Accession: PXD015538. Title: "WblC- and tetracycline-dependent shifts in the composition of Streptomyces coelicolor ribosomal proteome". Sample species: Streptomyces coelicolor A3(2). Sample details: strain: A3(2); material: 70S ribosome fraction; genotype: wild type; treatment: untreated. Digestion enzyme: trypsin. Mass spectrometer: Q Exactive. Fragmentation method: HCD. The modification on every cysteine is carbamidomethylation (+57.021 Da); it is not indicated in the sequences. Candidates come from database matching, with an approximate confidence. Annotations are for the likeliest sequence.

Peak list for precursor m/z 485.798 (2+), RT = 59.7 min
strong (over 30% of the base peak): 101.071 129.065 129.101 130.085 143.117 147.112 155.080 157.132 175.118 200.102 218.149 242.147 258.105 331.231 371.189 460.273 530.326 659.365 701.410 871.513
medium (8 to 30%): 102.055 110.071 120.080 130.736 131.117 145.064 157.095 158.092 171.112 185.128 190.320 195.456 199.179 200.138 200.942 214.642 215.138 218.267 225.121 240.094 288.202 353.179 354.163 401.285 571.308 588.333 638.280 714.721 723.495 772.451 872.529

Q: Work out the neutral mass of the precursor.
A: 969.581 Da, the result of (m/z minus 1.00728) times 2.

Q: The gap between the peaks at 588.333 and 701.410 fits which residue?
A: Here the gap is 113.077, a match for leucine or isoleucine (L/I) with its residue mass of 113.084.

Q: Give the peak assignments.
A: 147.112: y1 +K | 218.149: y2 +A | 331.231: y3 +I | 460.273: y4 +E | 588.333: y5 +Q | 701.410: y6 +L | 871.513: y8 +GI | 157.095: b2 +VG | 130.085: y1-17 | 200.138: y2-18 | 571.308: y5-17 | 129.101: a2 | 353.179: internal LQE-18 | 371.189: internal LQE | 101.071: immonium Q | 102.055: immonium E

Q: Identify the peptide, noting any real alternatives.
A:
1. VGILQEIAK, probability 99%